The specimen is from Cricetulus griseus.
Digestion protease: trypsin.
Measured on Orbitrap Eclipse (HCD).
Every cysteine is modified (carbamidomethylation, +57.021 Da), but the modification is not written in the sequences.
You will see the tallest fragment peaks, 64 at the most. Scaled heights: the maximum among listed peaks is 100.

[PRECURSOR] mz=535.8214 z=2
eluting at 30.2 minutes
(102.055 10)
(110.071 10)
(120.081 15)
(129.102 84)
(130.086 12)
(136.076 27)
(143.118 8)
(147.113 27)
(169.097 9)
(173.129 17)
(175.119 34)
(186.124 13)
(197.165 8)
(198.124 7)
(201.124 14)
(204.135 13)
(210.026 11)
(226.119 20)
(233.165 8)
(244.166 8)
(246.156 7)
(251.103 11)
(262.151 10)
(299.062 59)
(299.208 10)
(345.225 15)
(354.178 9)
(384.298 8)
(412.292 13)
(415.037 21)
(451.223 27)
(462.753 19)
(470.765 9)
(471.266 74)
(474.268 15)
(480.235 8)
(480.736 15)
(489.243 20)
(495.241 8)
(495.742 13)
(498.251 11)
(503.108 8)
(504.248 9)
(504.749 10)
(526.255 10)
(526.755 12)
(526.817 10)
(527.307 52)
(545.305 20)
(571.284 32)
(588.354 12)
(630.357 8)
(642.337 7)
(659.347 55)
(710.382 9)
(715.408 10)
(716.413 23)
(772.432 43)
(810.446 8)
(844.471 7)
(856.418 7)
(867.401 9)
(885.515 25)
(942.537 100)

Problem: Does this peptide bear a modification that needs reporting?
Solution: No modification to report.

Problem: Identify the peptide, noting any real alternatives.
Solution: KGLLNAEVAR (confidence 99%)

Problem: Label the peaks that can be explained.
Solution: 102.055 immonium E; 169.097 b2-NH3; 175.119 y1; 186.124 b2; 246.156 y2; 299.208 b3; 345.225 y3; 384.298 a4; 412.292 b4; 474.268 y4; 526.817 p-H2O²⁺; 527.307 p-NH3²⁺; 545.305 y5; 659.347 y6; 772.432 y7; 885.515 y8; 942.537 y9

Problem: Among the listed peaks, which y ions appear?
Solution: y1, y2, y3, y4, y5, y6, y7, y8 and y9.